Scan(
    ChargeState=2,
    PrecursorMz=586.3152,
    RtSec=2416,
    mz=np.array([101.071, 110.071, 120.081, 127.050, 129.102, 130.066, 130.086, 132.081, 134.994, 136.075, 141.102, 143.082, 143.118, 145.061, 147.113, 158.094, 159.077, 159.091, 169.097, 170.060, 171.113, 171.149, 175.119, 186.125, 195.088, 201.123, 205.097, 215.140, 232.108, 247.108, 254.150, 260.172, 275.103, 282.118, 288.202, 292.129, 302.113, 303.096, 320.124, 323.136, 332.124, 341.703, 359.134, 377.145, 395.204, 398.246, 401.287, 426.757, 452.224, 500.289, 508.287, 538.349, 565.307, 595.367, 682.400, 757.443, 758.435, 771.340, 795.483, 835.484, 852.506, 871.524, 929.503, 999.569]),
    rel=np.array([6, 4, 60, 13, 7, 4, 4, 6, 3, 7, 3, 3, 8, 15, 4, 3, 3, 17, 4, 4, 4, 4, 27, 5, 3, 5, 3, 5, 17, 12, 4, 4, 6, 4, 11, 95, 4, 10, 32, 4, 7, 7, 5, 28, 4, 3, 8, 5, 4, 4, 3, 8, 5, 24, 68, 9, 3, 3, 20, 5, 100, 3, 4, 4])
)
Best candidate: D[Carbamidomethyl]FGLSGHILR
How sure: 0.55
Runners-up: [Carbamidomethyl]-DFGLSGHILR [0.35]
Positional isomers that this scan does not fully resolve.
Taxon: Arabidopsis thaliana; Neutral mass: 1170.616 Da
Ions assigned (top candidate): 175.119 = y1 +R, 288.202 = y2 +L, 401.287 = y3 +I, 538.349 = y4 +H, 595.367 = y5 +G, 682.400 = y6 +S, 341.703 = y6²⁺, 795.483 = y7 +L, 398.246 = y7²⁺, 852.506 = y8 +G, 426.757 = y8²⁺, 999.569 = y9 +F, 500.289 = y9²⁺, 320.124 = b2 +D[Carbamidomethyl]F, 377.145 = b3 +G, 771.340 = b7, 158.094 = y1-NH3, 835.484 = y8-NH3, 302.113 = b2-H2O, 359.134 = b3-H2O, 145.061 = a1, 292.129 = a2, 143.118 = int. GL-CO, 171.113 = int. GL, 195.088 = int. GH, 201.123 = int. LS, 205.097 = int. FG, 282.118 = int. SGH, 395.204 = int. LSGH, 110.071 = immonium H, 120.081 = immonium F

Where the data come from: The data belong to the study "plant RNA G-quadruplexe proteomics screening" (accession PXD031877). The origin of the sample is Arabidopsis thaliana. Conditions of this sample: material: 7-day-old seedling lysate. Proteins were digested with trypsin. Instrument of acquisition: Q Exactive HF-X.